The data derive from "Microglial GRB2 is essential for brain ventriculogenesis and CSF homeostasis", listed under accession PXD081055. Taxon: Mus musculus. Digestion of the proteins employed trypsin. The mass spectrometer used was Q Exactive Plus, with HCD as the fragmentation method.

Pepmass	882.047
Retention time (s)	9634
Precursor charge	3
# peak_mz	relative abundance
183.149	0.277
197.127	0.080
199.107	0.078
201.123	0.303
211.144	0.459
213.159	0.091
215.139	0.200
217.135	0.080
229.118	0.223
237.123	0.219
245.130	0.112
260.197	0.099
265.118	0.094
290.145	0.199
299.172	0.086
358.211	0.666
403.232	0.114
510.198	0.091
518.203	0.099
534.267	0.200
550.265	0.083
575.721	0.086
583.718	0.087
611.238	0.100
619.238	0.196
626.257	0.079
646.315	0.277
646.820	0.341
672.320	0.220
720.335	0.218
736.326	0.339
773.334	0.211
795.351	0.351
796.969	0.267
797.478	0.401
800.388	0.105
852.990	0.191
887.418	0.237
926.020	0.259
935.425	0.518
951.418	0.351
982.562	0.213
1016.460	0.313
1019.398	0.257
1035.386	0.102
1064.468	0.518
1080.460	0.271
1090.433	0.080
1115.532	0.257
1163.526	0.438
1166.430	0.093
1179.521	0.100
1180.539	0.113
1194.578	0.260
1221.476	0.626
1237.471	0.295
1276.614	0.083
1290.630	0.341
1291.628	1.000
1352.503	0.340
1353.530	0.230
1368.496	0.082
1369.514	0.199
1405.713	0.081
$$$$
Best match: ELHDMFMDM[+15.9949]AMLVESQGEMIDR
Probability: 65%
Close rivals: ELHDMFM[+15.9949]DMAMLVESQGEMIDR 30%
Too few site-determining ions to place the modification firmly.
Organism: Mus musculus
Fragment assignments (first sequence): 215.139: a2, 290.145: y2, 403.232: y3, 510.198: b8²⁺, 534.267: y4, 583.718: b9²⁺, 619.238: b10²⁺, 626.257: b5, 720.335: y6, 773.334: b6, 935.425: y8, 1019.398: b8, 1064.468: y9, 1163.526: y10, 1166.430: b9, 1237.471: b10, 1276.614: y11, 1368.496: b11